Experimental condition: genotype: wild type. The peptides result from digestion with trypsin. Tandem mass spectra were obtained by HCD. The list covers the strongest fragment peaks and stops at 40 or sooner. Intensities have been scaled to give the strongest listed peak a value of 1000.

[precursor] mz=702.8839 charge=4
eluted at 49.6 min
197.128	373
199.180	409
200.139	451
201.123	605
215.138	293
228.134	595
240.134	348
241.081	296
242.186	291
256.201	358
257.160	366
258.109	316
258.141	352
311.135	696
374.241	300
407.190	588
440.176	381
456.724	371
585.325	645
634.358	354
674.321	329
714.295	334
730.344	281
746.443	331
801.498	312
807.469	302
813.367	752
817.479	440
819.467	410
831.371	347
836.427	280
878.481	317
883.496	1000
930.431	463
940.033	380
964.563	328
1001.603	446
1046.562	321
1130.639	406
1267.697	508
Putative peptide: unassigned
Observed mass: 2807.506 Da